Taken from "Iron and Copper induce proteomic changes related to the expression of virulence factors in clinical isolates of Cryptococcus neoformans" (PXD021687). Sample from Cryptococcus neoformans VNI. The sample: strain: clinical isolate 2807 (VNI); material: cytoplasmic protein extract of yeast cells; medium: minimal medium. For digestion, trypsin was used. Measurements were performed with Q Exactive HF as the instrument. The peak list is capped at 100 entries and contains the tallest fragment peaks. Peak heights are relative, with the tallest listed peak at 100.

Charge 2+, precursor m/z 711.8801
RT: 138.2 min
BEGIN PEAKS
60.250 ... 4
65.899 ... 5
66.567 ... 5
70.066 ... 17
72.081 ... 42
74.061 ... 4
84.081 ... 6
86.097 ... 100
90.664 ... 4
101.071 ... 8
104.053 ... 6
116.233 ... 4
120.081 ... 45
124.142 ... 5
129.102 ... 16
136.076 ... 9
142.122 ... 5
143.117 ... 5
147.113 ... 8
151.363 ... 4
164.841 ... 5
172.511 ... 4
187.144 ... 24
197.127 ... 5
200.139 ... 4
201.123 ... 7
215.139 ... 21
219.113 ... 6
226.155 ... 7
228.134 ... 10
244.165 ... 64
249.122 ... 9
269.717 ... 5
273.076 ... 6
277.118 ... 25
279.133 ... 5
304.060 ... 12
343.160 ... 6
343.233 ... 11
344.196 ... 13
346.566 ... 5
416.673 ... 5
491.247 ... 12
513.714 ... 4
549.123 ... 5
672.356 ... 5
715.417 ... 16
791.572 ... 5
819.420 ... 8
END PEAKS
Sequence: LTFELFDDVVPK [very high, 99%]
Mods: none; Molecular formula: C68H103N13O20; Theoretical neutral mass: 1421.7442 Da; Mass error: +1.0 ppm; Matched intensity: 72%; Cleavages seen: 7 of 11; Source protein: Peptidyl-prolyl cis-trans isomerase D (CNAG_05932, J9VS61); Organism: Cryptococcus neoformans; Residues whose order the peaks leave open: L1-T2, F3-E4, D7-V9
Peaks accounted for:
ion	m/z
Imm-P	70.066
Imm-V	72.081
Imm-T	74.061
Imm-K-NH3	84.081
Imm-L/I	86.097
Imm-F	120.081
y1-H2O	129.102
y1	147.113
a2	187.144
b2-H2O	197.127
b2	215.139
y2-H2O	226.155
y2	244.165
int. TF	249.122
int. FE	277.118
y3	343.233
b3-H2O	344.196
b4	491.247
y6	672.356
y7	819.420